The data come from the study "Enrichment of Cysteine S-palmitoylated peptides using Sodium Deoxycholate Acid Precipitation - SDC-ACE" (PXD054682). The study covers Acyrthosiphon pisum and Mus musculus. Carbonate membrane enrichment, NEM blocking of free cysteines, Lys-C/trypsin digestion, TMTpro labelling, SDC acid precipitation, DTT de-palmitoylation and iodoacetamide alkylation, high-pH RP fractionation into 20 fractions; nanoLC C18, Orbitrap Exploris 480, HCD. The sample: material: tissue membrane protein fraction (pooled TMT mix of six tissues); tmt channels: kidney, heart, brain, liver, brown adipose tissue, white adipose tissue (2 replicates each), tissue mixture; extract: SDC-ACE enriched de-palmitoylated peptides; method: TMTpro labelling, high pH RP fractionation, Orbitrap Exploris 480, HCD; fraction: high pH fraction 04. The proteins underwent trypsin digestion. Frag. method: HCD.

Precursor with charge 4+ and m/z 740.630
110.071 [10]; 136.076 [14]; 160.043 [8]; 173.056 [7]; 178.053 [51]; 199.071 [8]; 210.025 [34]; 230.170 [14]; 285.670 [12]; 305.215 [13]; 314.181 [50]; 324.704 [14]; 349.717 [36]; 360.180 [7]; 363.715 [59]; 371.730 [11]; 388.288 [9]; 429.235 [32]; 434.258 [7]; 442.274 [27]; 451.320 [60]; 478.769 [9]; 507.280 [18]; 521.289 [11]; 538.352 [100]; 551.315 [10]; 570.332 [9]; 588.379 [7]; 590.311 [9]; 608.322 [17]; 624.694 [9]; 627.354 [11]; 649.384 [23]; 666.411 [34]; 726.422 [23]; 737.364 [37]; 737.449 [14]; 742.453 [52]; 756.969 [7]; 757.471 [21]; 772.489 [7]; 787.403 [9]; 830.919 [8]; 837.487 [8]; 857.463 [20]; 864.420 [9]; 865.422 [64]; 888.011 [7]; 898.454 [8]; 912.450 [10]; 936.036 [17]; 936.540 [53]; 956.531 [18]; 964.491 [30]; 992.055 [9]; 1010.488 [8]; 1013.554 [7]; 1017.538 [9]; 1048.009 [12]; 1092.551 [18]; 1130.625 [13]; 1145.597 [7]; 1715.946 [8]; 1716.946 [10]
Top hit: HQGVMVGMGQK[TMTpro]DSYVGDEAQSK[TMTpro] - possible
Precursor neutral mass: 2958.491 Da
Peak identities:
| m/z | ion |
|---|---|
| 110.071 | imm(H) |
| 136.076 | imm(Y) |
| 305.215 | tag ion |
| 324.704 | y3-H2O++ |
| 451.320 | y1 |
| 538.352 | y2 |
| 649.384 | y3-NH3 |
| 666.411 | y3 |
| 737.449 | y4 |
| 964.491 | y6-NH3 |
| 1145.597 | y16-H2O++ |